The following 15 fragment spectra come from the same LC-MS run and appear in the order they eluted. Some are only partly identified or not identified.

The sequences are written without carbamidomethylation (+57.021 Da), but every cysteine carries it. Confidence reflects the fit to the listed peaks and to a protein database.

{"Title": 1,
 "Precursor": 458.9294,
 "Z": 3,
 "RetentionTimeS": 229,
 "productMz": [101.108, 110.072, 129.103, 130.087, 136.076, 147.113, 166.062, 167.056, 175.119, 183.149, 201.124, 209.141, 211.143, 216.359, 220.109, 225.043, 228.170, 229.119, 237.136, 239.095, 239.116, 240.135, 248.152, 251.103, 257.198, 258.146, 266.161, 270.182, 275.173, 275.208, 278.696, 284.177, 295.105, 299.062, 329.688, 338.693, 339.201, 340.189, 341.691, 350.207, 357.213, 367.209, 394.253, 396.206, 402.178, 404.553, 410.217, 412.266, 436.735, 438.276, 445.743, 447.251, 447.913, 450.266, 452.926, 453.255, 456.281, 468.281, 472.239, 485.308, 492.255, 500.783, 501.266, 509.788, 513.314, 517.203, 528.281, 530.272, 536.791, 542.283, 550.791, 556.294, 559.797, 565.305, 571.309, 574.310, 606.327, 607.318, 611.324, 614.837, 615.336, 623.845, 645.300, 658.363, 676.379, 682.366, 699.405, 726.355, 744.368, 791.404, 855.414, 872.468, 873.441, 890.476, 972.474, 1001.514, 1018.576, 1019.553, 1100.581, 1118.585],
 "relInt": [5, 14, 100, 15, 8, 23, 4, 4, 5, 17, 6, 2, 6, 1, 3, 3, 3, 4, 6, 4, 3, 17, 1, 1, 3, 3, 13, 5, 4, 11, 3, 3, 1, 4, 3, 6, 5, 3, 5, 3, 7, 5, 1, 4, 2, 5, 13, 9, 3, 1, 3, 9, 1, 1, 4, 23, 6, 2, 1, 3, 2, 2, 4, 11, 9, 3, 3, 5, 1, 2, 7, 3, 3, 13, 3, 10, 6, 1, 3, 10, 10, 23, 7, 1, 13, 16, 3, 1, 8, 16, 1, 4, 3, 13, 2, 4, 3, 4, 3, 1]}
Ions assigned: none
Leading candidate: no reliable match

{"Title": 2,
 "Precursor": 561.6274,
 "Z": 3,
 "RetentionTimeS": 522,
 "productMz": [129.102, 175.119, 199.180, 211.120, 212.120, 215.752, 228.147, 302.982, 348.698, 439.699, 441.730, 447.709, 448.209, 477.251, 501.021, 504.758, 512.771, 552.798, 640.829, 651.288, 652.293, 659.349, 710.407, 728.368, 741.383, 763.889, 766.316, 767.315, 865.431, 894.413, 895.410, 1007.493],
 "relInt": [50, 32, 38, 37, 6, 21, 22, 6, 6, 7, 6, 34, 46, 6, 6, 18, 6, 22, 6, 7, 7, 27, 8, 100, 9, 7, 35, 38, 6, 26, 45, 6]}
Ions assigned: 175.119 is y1 | 211.120 is b2-NH3 | 228.147 is b2 | 348.698 is b7(2+) | 441.730 is b9(2+) | 477.251 is b10(2+) | 512.771 is b11(2+) | 659.349 is y7 | 728.368 is y16(2+) | 865.431 is b9-NH3 | 1007.493 is b11-NH3
Leading candidate: ARPSAGRGEAAPSATGAR
Estimated probability: 0.90
Chemical formula: C67H115N27O24
Matched intensity: 37%
Bonds covered: 6 of 17
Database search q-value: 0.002
Species: Frankia alni
Stretches of unproven order: A1-R2, P3-R7, G8-E9, P12-A17

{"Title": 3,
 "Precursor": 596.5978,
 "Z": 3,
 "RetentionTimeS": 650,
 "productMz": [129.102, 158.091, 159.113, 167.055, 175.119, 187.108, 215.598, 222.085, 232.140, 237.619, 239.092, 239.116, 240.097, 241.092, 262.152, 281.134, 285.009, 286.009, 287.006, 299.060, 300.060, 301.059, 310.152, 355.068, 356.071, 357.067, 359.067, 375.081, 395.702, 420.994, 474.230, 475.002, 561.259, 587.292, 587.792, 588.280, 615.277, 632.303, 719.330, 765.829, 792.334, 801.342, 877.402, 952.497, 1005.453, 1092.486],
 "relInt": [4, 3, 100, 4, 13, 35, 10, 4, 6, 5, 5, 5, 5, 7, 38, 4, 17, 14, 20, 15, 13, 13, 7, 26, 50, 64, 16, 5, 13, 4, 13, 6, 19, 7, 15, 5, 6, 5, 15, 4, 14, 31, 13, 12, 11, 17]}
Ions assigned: none
Leading candidate: unknown

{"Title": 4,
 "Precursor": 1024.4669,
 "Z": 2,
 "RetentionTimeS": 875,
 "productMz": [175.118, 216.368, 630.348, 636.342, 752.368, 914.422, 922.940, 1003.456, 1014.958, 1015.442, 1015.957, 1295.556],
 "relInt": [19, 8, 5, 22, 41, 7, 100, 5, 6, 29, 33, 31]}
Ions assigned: none
Leading candidate: no confident match

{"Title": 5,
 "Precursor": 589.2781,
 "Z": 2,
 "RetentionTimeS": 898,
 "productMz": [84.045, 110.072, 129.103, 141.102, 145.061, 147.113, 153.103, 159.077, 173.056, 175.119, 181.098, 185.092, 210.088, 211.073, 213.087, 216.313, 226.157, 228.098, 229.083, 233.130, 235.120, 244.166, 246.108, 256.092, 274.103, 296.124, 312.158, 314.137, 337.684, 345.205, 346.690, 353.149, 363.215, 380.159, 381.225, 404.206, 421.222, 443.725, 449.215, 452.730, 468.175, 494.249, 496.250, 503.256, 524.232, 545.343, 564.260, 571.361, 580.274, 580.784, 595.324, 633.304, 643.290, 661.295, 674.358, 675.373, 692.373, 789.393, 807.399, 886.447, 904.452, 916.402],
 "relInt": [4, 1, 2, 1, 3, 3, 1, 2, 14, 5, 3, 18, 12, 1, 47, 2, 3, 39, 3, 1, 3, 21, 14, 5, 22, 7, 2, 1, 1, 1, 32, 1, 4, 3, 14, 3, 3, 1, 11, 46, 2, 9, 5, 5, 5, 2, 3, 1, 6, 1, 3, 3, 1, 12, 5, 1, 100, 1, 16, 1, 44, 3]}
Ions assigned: none
Leading candidate: no reliable match

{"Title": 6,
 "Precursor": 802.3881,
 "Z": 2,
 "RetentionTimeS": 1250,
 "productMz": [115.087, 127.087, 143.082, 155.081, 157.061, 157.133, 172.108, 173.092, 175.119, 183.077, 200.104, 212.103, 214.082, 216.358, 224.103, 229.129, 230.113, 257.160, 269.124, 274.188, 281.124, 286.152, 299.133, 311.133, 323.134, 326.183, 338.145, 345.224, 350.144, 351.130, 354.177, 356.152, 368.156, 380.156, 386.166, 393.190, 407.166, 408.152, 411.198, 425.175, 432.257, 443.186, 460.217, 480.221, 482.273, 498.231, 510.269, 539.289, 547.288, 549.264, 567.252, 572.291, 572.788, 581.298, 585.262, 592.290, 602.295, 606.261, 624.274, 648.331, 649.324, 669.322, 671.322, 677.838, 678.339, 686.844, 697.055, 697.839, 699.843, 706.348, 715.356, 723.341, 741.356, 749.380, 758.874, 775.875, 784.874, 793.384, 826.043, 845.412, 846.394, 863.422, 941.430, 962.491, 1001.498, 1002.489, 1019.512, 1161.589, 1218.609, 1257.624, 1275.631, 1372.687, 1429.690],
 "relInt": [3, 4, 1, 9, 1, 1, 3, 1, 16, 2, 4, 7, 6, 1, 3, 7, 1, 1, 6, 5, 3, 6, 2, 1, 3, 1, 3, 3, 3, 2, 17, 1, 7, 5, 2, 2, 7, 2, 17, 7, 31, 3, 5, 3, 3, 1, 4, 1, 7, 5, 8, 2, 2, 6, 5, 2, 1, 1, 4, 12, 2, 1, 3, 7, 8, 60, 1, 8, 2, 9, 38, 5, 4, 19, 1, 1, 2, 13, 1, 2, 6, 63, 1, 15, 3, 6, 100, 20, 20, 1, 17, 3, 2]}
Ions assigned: none
Leading candidate: no confident match

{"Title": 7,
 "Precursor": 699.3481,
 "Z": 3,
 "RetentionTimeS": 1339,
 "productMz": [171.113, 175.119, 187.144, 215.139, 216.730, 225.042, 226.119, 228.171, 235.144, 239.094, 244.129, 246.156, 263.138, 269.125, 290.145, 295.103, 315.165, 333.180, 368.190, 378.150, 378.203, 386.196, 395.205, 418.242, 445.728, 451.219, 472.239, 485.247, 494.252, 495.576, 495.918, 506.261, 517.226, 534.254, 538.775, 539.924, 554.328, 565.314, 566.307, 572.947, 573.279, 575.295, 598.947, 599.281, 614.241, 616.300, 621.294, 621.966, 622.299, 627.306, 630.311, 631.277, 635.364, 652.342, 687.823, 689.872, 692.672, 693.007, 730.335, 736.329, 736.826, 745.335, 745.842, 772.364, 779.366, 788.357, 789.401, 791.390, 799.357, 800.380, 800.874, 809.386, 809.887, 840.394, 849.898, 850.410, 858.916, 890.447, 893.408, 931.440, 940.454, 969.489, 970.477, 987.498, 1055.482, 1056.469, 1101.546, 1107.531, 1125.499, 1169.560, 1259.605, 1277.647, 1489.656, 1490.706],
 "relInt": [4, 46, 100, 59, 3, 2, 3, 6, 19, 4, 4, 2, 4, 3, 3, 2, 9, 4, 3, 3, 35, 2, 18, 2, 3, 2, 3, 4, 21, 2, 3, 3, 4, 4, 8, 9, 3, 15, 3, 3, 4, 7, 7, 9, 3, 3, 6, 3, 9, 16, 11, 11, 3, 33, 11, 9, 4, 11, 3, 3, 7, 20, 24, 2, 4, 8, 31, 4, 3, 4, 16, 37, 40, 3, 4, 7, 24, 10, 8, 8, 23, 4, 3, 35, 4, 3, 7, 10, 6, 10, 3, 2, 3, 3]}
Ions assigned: none
Leading candidate: unknown

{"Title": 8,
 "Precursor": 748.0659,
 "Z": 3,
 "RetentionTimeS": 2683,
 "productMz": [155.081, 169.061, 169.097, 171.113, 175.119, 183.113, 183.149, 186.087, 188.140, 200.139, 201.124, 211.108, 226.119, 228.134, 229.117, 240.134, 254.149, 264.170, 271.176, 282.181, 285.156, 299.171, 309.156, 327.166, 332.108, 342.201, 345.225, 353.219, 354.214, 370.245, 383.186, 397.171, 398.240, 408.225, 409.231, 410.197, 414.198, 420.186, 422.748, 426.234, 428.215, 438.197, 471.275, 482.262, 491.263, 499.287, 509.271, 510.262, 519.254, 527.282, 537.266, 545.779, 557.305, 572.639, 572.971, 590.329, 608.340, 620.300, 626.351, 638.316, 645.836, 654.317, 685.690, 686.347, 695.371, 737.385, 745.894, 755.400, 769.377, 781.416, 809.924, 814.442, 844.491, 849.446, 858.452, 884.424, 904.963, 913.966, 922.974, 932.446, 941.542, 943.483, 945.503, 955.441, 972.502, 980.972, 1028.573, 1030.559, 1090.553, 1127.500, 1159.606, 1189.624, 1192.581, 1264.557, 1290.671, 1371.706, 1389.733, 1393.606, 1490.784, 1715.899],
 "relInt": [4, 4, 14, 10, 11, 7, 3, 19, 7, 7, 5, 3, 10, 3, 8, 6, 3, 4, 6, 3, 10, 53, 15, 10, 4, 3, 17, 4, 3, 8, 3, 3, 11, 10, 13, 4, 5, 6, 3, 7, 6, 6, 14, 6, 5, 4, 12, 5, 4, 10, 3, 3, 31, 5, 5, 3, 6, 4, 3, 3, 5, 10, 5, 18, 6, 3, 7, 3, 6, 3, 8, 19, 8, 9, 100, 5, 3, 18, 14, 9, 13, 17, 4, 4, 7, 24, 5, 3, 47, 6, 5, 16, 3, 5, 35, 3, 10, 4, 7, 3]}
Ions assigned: none
Leading candidate: no peptide assigned

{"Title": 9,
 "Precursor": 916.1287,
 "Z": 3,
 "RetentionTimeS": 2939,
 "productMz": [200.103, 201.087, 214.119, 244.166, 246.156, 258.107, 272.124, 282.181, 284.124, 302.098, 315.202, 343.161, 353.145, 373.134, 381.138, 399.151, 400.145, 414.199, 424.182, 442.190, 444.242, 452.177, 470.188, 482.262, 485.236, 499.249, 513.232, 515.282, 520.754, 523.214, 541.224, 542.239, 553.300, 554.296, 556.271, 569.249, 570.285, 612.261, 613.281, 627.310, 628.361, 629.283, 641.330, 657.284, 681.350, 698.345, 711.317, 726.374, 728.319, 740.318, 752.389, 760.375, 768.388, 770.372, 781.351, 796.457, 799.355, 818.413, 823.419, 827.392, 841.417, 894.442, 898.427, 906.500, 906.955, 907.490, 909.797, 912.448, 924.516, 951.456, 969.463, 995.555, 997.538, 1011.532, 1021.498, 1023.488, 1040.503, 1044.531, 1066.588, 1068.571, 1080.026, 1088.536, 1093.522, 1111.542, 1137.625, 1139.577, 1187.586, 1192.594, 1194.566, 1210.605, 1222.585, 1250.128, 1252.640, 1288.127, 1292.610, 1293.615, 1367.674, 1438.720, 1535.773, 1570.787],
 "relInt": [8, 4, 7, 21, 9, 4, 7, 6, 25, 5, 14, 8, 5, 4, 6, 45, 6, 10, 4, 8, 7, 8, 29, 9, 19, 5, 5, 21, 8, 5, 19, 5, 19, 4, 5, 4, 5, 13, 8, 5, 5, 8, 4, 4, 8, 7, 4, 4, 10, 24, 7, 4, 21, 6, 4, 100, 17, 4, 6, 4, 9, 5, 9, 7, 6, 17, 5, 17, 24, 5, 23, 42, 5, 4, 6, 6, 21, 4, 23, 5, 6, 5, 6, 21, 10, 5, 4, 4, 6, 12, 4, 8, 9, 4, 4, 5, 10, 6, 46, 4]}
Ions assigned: none
Leading candidate: none found

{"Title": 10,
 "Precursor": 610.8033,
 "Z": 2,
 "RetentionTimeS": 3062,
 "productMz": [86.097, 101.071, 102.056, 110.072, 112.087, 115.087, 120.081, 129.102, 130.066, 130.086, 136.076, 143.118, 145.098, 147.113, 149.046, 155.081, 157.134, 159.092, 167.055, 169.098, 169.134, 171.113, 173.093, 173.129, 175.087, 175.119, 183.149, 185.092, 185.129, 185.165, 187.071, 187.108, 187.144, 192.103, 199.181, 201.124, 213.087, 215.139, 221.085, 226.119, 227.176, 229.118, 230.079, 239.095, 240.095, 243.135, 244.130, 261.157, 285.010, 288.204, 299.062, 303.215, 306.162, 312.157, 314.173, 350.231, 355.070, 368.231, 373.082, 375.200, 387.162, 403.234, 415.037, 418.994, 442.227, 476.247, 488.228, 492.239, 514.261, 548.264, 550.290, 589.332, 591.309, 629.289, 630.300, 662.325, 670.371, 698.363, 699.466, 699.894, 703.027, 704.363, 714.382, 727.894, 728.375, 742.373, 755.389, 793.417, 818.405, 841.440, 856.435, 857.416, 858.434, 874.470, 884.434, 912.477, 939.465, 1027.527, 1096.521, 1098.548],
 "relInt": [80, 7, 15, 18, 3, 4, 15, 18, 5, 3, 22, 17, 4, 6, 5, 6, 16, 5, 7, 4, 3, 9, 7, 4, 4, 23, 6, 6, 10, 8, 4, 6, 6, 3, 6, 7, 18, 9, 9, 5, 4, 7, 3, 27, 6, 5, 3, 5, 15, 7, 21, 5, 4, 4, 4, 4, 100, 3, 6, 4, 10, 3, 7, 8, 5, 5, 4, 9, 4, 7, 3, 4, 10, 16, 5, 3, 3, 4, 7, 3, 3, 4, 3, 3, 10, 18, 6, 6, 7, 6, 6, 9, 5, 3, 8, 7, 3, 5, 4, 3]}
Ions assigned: 86.097 is imm. L/I | 101.071 is a1 | 112.087 is imm. R-NH3 | 175.119 is y1 | 306.162 is y2 | 548.264 is y5 | 858.434 is b7
Leading candidate: QLRQM[+15.9949]ANGMR
Estimated probability: 0.35

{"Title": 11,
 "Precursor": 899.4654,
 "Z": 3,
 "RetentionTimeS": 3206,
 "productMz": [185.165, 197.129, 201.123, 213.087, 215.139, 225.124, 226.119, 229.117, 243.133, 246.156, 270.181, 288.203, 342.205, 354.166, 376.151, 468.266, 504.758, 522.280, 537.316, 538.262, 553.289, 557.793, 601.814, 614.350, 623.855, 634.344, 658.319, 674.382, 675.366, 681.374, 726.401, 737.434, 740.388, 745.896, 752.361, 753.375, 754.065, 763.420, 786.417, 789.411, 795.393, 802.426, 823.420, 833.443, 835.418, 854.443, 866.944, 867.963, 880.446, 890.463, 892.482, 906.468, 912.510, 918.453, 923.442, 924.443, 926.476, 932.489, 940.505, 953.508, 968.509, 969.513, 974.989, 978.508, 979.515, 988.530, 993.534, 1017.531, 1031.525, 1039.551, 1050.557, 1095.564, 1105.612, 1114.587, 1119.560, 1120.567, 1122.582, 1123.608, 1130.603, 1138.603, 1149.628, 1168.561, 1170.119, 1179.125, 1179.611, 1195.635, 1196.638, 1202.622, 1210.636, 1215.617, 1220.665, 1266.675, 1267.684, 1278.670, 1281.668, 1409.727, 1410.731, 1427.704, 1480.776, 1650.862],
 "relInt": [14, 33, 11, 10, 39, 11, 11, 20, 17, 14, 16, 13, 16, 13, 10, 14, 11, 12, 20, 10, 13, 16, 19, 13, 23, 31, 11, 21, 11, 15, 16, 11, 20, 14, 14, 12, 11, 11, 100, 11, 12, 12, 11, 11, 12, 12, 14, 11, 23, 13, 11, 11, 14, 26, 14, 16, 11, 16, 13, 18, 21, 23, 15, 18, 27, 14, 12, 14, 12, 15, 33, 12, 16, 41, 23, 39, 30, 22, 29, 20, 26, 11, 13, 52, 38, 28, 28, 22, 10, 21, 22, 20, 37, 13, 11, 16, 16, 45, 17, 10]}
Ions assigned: 246.156 is y2 | 538.262 is y4 | 658.319 is b5-NH3 | 675.366 is y12(2+) | 752.361 is y6 | 880.446 is y7 | 978.508 is b8 | 993.534 is y8 | 1278.670 is y11
Leading candidate: RFEELFGVSGPQADGLLKVDYEAR
Estimated probability: 0.85
Chemical formula: C121H186N32O38
Matched intensity: 7%
Bonds covered: 8 of 23
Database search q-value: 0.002
Species: Frankia alni
Stretches of unproven order: R1-V8, S9-Q12, D14-L16, V19-D20, Y21-E22, A23-R24

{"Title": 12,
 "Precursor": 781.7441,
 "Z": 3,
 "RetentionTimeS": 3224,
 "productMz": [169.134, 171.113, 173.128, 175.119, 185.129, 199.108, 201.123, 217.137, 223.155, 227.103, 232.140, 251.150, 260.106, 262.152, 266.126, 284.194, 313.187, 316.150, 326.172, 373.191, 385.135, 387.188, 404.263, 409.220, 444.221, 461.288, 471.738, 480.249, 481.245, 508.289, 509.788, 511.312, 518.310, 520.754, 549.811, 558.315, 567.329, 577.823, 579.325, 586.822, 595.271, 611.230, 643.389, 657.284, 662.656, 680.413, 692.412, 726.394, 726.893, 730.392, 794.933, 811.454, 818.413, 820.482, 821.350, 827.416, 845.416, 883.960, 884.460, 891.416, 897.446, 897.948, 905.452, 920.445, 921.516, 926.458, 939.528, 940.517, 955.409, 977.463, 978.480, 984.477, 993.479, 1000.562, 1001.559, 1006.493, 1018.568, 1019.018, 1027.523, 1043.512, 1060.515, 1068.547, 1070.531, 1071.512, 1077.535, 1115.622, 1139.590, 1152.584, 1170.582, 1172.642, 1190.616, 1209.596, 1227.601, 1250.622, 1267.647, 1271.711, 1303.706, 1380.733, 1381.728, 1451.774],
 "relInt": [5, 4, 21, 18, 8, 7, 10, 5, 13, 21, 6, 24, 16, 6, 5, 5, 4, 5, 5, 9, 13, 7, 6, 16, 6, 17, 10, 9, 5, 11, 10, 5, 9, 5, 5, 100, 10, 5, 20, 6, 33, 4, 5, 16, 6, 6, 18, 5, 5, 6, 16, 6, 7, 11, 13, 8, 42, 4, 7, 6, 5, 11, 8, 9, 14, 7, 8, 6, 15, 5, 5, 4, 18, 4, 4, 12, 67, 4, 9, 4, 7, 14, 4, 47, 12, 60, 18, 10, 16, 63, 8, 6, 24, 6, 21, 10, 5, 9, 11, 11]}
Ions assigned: none
Leading candidate: unassigned

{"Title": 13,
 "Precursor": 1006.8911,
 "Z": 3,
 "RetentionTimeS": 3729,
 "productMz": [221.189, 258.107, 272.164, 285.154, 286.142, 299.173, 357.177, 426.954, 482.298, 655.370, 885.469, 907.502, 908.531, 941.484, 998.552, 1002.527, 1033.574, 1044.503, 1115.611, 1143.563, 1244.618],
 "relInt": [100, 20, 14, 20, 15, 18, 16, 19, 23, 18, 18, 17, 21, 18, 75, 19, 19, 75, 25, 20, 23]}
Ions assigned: none
Leading candidate: unknown

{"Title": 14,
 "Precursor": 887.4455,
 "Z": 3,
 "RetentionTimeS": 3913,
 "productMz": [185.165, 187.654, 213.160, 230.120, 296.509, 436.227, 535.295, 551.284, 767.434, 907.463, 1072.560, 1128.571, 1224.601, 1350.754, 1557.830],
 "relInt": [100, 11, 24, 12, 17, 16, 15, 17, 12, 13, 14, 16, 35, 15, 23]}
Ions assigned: none
Leading candidate: no reliable match

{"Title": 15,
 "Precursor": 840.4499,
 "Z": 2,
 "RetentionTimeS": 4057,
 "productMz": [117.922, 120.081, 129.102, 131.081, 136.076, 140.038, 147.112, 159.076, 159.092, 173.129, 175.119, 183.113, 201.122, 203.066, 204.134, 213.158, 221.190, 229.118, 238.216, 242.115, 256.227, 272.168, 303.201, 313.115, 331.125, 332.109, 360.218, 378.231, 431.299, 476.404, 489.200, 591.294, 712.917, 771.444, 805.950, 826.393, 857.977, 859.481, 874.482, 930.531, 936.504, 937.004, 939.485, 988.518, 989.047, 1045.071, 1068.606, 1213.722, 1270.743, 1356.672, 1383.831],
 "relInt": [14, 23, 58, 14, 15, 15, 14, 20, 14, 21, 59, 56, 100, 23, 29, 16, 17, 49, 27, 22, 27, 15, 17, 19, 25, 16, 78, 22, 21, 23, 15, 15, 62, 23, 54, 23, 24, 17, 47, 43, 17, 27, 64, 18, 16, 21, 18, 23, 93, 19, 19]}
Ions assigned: none
Leading candidate: no confident match

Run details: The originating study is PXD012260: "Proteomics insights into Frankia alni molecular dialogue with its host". The biological material was derived from Frankia alni ACN14a. The sample: strain: ACN14a. The protein sample was treated with trypsin for digestion. Instrument = Q Exactive.